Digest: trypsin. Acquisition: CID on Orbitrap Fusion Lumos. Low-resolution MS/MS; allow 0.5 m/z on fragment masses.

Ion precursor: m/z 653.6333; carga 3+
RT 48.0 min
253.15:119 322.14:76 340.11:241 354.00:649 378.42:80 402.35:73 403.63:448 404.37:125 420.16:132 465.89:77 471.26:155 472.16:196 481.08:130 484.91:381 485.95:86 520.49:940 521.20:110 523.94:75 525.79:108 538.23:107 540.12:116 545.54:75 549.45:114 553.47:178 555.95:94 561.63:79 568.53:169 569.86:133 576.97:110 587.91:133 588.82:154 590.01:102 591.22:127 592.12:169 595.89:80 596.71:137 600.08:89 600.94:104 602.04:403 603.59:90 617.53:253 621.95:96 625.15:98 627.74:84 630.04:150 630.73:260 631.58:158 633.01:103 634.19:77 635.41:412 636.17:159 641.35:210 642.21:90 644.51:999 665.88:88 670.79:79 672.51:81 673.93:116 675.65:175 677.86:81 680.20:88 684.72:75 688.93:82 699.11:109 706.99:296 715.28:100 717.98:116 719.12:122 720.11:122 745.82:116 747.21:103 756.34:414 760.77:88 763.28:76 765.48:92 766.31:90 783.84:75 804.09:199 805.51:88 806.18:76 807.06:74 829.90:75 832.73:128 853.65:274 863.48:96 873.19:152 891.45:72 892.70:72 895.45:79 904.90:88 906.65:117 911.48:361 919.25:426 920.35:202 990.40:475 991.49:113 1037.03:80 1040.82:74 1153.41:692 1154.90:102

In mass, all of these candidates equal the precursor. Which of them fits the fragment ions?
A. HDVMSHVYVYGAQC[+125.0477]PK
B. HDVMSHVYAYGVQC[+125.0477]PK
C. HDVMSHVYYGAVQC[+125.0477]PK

B, sequence HDVMSHVYAYGVQC[+125.0477]PK. b and y ions matched: 19 for A, 25 for B and 19 for C.

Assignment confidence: very high, 99%
Fragment ions: 472.16 [y(3) +C[+125.0477]PK], 600.08 [y(4) +Q], 756.34 [y(6) +GV], 919.25 [y(7) +Y], 990.40 [y(8) +A], 1153.41 [y(9) +Y], 911.48 [y(15)(2+)], 354.00 [b(6)(2+)], 806.18 [b(7) +V], 403.63 [b(7)(2+)], 484.91 [b(8)(2+) +Y], 520.49 [b(9)(2+) +A], 602.04 [b(10)(2+) +Y], 630.73 [b(11)(2+) +G], 680.20 [b(12)(2+) +V], 920.35 [y(7)+i], 991.49 [y(8)+i]